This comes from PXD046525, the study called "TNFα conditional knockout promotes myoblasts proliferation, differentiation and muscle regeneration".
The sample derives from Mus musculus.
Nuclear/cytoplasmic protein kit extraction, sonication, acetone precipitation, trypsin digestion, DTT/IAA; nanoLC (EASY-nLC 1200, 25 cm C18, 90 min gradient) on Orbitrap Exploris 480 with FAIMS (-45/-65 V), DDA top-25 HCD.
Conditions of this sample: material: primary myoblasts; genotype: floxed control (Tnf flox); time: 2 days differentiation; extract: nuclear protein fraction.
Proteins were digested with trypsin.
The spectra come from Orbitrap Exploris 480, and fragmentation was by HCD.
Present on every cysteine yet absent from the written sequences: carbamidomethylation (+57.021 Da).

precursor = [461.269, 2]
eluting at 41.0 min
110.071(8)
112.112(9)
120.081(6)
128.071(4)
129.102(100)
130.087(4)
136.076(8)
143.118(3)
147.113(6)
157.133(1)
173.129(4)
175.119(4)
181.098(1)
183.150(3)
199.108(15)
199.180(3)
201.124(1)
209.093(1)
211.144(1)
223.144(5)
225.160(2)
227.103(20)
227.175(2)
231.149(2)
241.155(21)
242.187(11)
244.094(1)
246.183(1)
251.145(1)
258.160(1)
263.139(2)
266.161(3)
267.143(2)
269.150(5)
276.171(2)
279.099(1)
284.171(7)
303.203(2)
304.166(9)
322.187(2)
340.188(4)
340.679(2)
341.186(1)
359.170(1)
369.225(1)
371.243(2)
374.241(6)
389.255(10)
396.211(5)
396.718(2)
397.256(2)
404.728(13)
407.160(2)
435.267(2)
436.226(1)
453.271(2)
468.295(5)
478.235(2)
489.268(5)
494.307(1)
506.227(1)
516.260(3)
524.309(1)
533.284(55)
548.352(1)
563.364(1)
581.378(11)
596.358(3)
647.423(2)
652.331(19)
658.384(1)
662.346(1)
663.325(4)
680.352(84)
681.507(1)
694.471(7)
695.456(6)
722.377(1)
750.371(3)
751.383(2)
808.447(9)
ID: IKFPNFR, probability 99%
Formula: C45H68N12O9; Monoisotopic mass: 920.5232 Da; Intensity explained: 39%; Backbone bonds with an ion: 6 of 6; From protein: MICOS complex subunit MIC13 (Micos13, Q8R404); Protein positions: 76-82; Precursor neutral mass: 920.523 Da
What each peak is: 175.119 = y1+, 322.187 = y2+, 436.226 = y3+, 533.284 = y4+, 267.143 = y4++, 680.352 = y5+, 340.679 = y5++, 808.447 = y6+, 404.728 = y6++, 242.187 = b2+, 389.255 = b3+, 516.260 = y4-NH3+, 663.325 = y5-NH3+, 396.211 = y6-NH3++, 225.160 = b2-NH3+, 371.243 = b3-H2O+, 468.295 = b4-H2O+, 359.170 = FPN internal, 120.081 = imm(F)